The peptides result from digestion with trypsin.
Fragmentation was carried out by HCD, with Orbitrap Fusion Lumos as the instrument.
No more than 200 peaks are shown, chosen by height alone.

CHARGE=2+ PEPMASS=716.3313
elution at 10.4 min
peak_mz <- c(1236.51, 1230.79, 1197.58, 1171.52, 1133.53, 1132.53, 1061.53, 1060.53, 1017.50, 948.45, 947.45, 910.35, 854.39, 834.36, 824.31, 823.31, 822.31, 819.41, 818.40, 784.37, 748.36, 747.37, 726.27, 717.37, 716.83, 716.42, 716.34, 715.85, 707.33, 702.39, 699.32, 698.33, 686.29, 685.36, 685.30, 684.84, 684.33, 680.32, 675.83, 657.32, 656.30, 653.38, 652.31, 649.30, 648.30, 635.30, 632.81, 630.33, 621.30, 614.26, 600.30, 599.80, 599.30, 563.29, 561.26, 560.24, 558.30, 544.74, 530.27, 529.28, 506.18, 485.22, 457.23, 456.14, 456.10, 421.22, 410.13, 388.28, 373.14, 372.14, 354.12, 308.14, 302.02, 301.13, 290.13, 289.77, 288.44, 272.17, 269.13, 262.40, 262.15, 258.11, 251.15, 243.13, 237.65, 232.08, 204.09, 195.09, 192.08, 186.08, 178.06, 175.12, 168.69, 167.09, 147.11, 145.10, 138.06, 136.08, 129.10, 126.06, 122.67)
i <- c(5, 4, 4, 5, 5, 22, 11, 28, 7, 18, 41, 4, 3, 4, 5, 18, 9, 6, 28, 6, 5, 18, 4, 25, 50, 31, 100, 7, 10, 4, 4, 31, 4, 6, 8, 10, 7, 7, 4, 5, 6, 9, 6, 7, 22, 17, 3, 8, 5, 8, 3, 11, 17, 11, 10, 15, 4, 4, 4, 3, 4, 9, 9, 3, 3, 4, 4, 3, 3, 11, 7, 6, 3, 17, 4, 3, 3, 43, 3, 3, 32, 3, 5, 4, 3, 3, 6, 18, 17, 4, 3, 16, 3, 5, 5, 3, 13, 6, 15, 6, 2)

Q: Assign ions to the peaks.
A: 947.45 y9, 262.15 y2, 1060.53 y10, 818.40 y8, 648.30 y6, 948.45 y9 13C, 747.37 y7, 599.30 y11 2+, 175.12 y1, 599.80 y11 2+ 13C, 372.14 b3, 1061.53 y10 13C, 561.26 y5, 684.84 p-CH4SO 2+ 13C, 707.33 p-H2O 2+, 485.22 b4, 457.23 a4, 685.30 b6, 614.26 b5, 684.33 p-CH4SO 2+, 649.30 y6 13C, 354.12 b3-H2O, 819.41 y8 13C, 308.14 b3-CH4SO, 784.37 b7, 621.30 b6-CH4SO, 1197.58 y11, 421.22 b4-CH4SO, 373.14 b3 13C

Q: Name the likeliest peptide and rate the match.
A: M(ox)SHLEAVSPSDSR
Reliability: very strong
Next best: nothing close